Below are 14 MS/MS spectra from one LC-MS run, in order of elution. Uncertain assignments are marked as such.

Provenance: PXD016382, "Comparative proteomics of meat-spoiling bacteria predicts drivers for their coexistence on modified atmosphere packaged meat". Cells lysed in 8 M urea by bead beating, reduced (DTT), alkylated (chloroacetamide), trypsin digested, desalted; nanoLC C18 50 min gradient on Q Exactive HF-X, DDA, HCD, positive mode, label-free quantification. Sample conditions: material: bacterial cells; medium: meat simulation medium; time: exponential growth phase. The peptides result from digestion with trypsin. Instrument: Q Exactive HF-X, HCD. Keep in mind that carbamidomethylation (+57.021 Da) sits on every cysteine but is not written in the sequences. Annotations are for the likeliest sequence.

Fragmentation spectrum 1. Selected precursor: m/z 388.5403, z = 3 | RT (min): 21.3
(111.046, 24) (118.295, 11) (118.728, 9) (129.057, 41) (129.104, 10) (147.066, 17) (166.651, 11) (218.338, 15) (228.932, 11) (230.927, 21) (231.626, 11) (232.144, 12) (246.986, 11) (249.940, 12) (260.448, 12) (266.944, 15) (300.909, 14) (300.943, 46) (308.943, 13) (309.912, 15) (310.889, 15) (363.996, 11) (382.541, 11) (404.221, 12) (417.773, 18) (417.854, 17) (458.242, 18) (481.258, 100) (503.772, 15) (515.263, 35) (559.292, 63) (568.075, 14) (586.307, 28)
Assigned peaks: none
Best hit: no confident match

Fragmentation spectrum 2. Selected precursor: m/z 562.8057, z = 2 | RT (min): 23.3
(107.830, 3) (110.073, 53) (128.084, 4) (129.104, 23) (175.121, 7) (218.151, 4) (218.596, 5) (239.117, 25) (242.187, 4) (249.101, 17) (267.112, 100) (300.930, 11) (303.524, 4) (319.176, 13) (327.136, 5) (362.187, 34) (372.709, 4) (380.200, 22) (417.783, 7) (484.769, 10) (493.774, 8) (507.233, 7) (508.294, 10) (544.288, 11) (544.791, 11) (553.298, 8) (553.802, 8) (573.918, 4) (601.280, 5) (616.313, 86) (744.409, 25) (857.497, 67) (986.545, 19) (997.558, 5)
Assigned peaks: none
Best hit: unknown

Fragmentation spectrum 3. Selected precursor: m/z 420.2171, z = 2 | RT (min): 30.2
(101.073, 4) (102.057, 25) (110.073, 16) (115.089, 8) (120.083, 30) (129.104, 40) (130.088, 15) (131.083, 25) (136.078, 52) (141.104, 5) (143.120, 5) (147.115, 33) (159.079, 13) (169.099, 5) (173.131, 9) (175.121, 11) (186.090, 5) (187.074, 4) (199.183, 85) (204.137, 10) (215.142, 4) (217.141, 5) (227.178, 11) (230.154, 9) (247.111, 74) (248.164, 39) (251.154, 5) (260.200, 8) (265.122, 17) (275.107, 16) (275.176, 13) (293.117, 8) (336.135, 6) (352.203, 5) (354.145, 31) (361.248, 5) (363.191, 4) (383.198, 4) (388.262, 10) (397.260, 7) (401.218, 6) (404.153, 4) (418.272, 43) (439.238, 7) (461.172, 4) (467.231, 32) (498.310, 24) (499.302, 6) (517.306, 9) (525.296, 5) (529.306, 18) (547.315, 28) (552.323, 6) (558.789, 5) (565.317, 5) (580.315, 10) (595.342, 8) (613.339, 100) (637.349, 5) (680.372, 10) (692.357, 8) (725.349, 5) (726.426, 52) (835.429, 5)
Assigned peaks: 102.06 -> a1 | 129.10 -> y1-H2O | 130.09 -> y1-NH3 | 136.08 -> Y immonium | 147.12 -> y1 | 230.15 -> y2-H2O | 248.16 -> y2 | 265.12 -> a2 | 275.11 -> b2-H2O | 293.12 -> b2 | 361.25 -> y3 | 404.15 -> b3-H2O | 418.27 -> y4 | 461.17 -> b4-H2O | 529.31 -> y5-H2O | 547.32 -> y5
Best hit: EYEGLTK
Confidence: strong, 95%
Calculated mass: 838.4072 Da

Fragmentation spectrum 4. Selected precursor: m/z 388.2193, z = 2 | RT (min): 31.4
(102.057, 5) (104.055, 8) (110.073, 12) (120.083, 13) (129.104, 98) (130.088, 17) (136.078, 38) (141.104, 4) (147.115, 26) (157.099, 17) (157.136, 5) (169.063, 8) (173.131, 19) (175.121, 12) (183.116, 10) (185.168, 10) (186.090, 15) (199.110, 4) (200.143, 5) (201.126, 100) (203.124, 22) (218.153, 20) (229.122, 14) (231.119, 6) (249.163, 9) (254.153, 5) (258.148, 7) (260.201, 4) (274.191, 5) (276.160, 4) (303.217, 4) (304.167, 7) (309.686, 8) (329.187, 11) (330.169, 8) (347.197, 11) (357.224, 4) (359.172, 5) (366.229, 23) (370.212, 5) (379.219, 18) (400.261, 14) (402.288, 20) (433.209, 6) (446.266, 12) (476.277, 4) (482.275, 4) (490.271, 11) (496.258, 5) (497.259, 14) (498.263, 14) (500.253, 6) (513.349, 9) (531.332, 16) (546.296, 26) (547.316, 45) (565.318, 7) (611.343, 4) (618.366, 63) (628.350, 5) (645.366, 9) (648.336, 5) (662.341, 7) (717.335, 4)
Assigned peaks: 102.06 -> E immonium | 129.10 -> y1-H2O | 130.09 -> y1-NH3 | 147.12 -> y1 | 200.14 -> y2-H2O | 201.13 -> a2 | 218.15 -> y2 | 229.12 -> b2 | 329.19 -> y3-H2O | 330.17 -> b3 | 347.20 -> y3 | 446.27 -> y4 | 547.32 -> y5
Best hit: DLTVEAK
Confidence: moderate, 80%

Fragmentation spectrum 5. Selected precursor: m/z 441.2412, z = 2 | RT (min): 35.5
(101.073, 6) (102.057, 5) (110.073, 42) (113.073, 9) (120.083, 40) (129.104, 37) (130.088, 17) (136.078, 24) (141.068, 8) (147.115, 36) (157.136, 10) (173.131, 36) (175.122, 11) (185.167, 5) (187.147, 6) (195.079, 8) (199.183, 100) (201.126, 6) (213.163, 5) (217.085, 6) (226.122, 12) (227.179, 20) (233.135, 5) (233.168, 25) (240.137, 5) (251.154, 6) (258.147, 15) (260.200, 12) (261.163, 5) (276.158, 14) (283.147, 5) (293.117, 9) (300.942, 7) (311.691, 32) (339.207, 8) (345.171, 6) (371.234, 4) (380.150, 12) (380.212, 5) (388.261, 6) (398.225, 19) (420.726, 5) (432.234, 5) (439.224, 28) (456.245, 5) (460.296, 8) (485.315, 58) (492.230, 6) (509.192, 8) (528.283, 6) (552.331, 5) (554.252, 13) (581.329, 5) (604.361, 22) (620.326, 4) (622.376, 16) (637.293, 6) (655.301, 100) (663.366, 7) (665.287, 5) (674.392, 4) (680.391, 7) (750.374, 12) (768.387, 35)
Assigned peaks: 102.06 -> E immonium | 129.10 -> y1-H2O | 130.09 -> y1-NH3 | 136.08 -> Y immonium | 147.12 -> y1 | 199.18 -> a2 | 217.09 -> int(TD) | 227.18 -> b2 | 258.15 -> y2-H2O | 276.16 -> y2 | 293.12 -> int(YE) | 380.15 -> int(TDY) | 432.23 -> prec-H2O++ | 439.22 -> y3 | 509.19 -> int(TDYE) | 554.25 -> y4 | 637.29 -> y5-H2O | 655.30 -> y5 | 750.37 -> y6-H2O | 768.39 -> y6
Best hit: LLTDYEK
Confidence: very strong, 98%
Calculated mass: 880.4542 Da
Probable second peptide in the scan: FLHPQLK, 2+, precursor 441.77. Ions: 260.20 -> y2 | 261.16 -> b2 | 388.26 -> y3 | 398.23 -> b3 | 485.32 -> y4 | 622.38 -> y5

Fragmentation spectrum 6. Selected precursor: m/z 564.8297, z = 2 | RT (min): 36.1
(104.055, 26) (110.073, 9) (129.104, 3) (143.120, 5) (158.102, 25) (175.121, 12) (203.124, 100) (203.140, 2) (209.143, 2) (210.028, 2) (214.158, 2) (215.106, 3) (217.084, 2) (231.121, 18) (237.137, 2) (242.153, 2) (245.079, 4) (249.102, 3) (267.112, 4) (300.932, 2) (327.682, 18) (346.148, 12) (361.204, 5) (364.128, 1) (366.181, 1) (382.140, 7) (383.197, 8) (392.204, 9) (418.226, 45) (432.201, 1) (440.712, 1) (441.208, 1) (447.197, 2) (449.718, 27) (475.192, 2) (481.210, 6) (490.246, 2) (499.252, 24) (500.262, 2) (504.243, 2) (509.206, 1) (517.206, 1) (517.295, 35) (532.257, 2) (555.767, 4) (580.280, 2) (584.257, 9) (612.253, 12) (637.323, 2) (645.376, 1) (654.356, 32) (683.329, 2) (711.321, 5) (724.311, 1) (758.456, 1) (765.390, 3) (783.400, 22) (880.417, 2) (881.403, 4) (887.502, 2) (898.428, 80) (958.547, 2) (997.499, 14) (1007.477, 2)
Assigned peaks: none
Best hit: unidentified

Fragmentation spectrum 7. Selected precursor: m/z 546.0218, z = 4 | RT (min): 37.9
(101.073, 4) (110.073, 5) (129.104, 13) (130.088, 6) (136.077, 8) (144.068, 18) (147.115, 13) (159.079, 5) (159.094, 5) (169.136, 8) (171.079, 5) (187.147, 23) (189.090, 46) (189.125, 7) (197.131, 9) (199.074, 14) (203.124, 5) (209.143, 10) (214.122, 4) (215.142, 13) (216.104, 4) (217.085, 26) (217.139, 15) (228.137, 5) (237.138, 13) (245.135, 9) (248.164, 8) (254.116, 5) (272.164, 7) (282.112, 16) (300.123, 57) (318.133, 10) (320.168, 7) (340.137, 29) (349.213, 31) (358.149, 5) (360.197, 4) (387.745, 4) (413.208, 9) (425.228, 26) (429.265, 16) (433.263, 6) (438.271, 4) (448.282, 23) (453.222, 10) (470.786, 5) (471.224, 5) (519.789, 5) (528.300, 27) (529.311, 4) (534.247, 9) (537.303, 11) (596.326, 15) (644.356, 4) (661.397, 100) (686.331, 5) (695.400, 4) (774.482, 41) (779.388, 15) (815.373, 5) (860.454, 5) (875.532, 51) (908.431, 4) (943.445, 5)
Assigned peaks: none
Best hit: no confident match

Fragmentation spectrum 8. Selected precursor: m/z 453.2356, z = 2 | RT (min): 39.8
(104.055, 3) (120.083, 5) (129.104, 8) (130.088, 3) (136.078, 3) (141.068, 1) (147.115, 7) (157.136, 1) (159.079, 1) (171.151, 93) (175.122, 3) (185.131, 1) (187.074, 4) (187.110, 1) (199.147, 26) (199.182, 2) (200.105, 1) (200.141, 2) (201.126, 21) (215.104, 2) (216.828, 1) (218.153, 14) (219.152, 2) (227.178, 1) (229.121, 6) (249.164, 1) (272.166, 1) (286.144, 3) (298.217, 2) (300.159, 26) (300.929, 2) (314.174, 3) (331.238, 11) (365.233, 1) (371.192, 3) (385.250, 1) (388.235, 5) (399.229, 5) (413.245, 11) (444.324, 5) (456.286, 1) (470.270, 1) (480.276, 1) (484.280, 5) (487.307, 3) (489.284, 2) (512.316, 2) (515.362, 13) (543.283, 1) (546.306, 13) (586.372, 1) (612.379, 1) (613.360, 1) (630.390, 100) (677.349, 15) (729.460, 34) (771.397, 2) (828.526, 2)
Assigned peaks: 104.06 -> M immonium | 175.12 -> y1 | 201.13 -> a2 | 229.12 -> b2 | 489.28 -> y5 | 546.31 -> y6 | 677.35 -> y7
Best hit: DIMGGSGLR
Confidence: moderate, 70%

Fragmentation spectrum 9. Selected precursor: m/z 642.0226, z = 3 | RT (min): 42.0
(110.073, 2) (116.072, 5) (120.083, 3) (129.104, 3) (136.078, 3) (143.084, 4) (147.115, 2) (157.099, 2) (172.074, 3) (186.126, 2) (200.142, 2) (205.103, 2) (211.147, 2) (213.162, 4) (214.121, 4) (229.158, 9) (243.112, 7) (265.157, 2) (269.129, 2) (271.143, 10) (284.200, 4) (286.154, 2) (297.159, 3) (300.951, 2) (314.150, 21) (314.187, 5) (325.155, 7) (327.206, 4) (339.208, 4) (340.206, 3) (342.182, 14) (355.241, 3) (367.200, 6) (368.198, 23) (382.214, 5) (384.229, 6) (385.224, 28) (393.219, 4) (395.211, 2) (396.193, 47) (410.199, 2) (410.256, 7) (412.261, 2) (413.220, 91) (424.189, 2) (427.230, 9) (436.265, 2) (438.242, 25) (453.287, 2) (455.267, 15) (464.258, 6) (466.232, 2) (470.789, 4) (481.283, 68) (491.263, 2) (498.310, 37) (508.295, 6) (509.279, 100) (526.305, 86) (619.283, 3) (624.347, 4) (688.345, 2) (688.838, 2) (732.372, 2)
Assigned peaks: none
Best hit: unknown

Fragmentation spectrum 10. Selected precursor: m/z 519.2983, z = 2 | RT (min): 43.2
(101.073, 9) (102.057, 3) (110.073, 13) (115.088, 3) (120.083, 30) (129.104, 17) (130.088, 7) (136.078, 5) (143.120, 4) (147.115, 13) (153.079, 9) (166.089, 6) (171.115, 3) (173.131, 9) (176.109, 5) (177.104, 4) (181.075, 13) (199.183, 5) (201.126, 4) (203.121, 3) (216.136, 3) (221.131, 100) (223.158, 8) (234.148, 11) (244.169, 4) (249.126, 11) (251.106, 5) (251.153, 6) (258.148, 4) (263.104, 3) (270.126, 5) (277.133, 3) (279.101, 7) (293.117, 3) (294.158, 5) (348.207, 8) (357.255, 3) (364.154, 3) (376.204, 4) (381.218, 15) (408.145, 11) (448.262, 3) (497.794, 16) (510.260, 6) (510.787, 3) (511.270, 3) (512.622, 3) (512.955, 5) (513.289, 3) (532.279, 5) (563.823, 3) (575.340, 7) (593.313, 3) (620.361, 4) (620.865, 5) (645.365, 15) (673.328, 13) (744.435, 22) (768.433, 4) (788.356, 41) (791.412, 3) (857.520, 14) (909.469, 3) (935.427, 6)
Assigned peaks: none
Best hit: no peptide assigned

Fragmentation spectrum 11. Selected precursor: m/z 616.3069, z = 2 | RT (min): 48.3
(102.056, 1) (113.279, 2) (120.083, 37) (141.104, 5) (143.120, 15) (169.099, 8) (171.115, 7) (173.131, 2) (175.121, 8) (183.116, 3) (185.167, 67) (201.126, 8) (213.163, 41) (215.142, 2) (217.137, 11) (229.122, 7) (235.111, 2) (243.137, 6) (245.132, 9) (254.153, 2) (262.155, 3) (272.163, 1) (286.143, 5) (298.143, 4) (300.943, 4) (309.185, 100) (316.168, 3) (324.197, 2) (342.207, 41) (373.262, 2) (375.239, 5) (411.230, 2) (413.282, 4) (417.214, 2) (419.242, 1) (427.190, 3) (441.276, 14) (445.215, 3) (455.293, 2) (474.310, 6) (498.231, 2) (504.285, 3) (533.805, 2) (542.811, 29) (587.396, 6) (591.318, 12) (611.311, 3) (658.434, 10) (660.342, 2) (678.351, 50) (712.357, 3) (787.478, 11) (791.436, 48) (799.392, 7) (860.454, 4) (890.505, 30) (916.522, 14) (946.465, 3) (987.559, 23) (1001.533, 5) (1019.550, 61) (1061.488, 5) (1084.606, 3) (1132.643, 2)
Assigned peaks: 102.06 -> E immonium | 120.08 -> F immonium | 143.12 -> a2 | 171.12 -> b2 | 286.14 -> b3 | 611.31 -> y5 | 712.36 -> y6 | 799.39 -> y7 | 946.47 -> y8 | 1061.49 -> y9
Best hit: GLDFSTSTFEK
Confidence: weak, 45%

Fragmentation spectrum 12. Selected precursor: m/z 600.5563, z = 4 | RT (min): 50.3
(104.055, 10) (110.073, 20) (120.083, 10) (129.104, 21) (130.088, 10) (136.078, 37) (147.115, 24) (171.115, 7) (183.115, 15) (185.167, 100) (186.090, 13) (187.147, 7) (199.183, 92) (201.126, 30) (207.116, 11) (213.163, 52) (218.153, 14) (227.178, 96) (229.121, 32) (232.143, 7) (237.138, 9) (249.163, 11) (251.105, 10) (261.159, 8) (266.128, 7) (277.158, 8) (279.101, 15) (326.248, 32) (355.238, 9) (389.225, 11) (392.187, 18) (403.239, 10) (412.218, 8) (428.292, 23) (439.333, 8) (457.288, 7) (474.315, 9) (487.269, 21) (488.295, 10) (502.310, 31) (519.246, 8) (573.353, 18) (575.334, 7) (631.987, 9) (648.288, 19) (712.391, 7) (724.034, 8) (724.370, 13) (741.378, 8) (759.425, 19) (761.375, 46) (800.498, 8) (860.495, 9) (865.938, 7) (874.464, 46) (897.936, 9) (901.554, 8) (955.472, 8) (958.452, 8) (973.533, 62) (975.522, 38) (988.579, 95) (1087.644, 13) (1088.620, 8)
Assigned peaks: none
Best hit: not identified

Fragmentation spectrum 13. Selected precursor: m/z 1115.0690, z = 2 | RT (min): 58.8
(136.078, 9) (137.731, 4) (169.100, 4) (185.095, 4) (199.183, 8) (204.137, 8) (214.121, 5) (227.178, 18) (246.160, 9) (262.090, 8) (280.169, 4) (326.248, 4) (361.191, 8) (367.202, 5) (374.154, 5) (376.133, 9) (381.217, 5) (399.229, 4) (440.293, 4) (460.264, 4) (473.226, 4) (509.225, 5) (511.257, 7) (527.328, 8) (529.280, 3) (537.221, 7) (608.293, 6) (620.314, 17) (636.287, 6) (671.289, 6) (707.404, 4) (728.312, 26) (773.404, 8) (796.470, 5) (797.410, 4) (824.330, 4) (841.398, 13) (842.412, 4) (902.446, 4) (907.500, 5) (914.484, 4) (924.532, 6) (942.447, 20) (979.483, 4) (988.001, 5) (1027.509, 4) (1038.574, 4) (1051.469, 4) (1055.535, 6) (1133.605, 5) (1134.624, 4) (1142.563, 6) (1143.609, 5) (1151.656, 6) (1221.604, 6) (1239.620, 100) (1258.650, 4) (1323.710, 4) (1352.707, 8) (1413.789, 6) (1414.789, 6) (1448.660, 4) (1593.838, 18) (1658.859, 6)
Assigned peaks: 136.08 -> Y immonium | 509.23 -> a5 | 537.22 -> b5 | 608.29 -> a6 | 636.29 -> b6 | 797.41 -> y15++ | 1133.61 -> y11 | 1593.84 -> y15
Best hit: YCGGVVPTYVGDVTAFDAPLK
Confidence: very weak, 35%

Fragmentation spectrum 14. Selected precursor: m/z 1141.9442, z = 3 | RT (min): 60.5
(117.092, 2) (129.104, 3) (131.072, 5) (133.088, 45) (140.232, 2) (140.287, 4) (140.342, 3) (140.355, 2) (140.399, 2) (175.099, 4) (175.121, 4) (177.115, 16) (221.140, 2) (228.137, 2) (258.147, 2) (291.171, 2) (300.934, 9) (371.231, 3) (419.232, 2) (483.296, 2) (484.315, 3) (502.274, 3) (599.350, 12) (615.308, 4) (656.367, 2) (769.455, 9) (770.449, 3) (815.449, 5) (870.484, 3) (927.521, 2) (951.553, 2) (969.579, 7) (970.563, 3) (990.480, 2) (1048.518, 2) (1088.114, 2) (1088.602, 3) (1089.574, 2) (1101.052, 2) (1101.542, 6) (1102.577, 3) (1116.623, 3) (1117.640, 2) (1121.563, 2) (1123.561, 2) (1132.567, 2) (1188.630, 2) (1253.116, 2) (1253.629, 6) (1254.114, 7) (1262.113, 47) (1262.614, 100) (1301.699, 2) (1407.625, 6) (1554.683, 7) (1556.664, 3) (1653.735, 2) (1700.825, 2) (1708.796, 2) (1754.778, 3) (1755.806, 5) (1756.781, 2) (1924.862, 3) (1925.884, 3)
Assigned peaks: none
Best hit: not identified